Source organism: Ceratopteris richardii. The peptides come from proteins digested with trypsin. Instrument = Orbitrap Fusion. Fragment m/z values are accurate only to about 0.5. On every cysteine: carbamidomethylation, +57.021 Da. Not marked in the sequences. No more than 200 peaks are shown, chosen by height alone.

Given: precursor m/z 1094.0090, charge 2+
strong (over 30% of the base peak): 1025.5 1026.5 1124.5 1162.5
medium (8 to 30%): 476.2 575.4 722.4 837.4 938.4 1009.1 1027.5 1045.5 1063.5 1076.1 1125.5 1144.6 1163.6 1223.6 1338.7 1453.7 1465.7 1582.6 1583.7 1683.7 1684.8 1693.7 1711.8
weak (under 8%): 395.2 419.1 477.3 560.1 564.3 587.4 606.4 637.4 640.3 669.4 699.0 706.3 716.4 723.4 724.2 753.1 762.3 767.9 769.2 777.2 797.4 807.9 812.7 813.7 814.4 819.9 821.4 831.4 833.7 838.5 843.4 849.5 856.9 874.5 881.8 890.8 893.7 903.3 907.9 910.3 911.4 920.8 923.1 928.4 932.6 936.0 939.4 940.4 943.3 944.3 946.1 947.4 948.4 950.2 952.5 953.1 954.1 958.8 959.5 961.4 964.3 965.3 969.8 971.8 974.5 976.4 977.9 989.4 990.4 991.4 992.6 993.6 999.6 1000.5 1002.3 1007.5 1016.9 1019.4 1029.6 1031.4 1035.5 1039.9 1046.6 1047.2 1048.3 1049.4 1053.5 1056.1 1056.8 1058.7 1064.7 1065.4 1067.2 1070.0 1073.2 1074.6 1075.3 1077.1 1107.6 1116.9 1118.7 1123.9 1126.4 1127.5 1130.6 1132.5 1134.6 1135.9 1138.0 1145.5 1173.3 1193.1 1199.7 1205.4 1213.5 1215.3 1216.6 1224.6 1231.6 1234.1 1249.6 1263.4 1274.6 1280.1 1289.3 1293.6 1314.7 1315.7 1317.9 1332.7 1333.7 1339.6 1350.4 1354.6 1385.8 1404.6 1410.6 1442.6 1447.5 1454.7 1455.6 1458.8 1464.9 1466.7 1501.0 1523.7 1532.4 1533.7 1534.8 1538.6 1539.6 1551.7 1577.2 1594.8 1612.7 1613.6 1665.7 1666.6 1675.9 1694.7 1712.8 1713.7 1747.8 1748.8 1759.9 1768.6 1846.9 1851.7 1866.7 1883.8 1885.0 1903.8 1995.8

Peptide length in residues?
Peptide length = 20 residues.

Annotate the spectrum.
- y9, 1025.5
- y10, 1124.5
- b11, 1162.5
- y9 isotope, 1026.5
- y8, 938.4
- y4, 476.2
- y6, 722.4
- b10, 1063.5
- y13, 1453.7
- y7, 837.4
- b16, 1711.8
- y10 isotope, 1125.5
- y15 isotope, 1684.8
- y12, 1338.7
- b11-H2O, 1144.6
- y15, 1683.7
- y18++, 1009.1
- y14, 1582.6
- y11, 1223.6
- b16-H2O, 1693.7
- y5, 575.4
- b14, 1465.7
- b11 isotope, 1163.6
- y14 isotope, 1583.7
- b10-H2O, 1045.5
- b12, 1249.6
- b7-H2O, 716.4
- y8 isotope, 939.4
- b9, 964.3
- b10-H2O isotope, 1046.6
- y13 isotope, 1454.7
- y6 isotope, 723.4
- b16-H2O isotope, 1694.7
- b12-H2O, 1231.6
- y12 isotope, 1339.6
- y15-H2O, 1665.7
- b8, 849.5
- y11 isotope, 1224.6
- y4 isotope, 477.3
- a10, 1035.5
- b16 isotope, 1712.8
- b11-H2O isotope, 1145.5
- b8-H2O, 831.4
- b13-H2O, 1332.7
- y7 isotope, 838.5
- b15-H2O, 1594.8
- b15, 1612.7
- b18, 1883.8
- a8, 821.4
- y3, 419.1
- b14 isotope, 1466.7
- b9 isotope, 965.3
- b13-H2O isotope, 1333.7

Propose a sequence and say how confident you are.
GILGYTEDDVVSTDFVGDER [confident, 99%]

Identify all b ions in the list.
b8, b9, b10, b11, b12, b14, b15, b16 and b18.

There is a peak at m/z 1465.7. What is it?
The peak at m/z 1465.7 belongs to b14, i.e. the first 14 residues (GILGYTEDDVVSTD), charge 1+.